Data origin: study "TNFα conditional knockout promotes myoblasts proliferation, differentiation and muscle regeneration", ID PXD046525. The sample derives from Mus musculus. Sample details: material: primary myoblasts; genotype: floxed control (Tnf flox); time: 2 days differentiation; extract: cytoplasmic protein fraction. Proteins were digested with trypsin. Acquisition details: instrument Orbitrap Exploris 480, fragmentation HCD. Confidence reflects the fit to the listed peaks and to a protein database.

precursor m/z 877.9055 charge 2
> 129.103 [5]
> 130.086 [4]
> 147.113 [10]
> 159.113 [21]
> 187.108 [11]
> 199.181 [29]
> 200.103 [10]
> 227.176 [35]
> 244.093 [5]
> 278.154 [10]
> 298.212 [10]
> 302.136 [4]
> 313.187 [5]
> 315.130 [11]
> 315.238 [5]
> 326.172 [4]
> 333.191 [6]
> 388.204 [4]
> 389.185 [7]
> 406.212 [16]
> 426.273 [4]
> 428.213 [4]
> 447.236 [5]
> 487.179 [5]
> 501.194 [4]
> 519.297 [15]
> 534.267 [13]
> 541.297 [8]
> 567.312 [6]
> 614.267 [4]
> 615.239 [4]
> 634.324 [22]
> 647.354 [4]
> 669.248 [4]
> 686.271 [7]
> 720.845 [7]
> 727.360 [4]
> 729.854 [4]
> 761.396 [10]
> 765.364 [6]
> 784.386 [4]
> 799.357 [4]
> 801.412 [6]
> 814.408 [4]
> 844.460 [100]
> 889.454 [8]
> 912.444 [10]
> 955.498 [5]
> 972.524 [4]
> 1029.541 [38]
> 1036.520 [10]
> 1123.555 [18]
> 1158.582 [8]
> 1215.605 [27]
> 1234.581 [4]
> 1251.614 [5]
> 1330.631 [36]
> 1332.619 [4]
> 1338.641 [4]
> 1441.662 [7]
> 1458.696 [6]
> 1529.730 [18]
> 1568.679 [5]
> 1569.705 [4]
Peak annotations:
147.113: y1 +K
333.191: y2 +W
447.236: y3 +N
534.267: y4 +S
647.354: y5 +L
761.396: y6 +N
889.454: y7 +Q
1036.520: y8 +F
1123.555: y9 +S
1251.614: y10 +Q
1338.641: y11 +S
187.108: b2 +SV
302.136: b3 +D
129.103: y1-H2O
130.086: y1-NH3
1234.581: y10-NH3
159.113: a2
Best hit: SVDDSQSFQNLSNWK (confident)
Modifications: none
Monoisotopic mass: 1753.7907 Da
Mass error: +3.2 ppm
Measured neutral mass: 1753.796 Da
Specificity: one end was not made by the enzyme
Stretches of unproven order: S1-V2